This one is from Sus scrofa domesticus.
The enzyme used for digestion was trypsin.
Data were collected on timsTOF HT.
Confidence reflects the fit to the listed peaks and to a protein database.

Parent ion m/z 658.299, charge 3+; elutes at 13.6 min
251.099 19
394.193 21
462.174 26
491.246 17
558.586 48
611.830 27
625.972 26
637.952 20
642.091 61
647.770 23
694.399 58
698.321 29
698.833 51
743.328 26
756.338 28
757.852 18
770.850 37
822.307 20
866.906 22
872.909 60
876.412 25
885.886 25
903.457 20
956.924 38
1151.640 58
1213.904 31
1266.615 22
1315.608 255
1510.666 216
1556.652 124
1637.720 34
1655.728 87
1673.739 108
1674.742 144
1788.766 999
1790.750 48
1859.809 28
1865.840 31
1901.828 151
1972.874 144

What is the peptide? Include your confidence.
AIDYDEDEDGRPKVHVD
Confidence: almost certain, 98%

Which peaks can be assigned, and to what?
m/z 558.59: y14(3+)
m/z 694.40: y6
m/z 698.32: y12(2+)
m/z 822.31: b7
m/z 885.89: y15-18(2+)
m/z 1266.62: y11
m/z 1510.67: y13
m/z 1655.73: y14-18
m/z 1673.74: y14
m/z 1674.74: y14 iso1
m/z 1788.77: y15
m/z 1901.83: y16
m/z 1972.87: precursor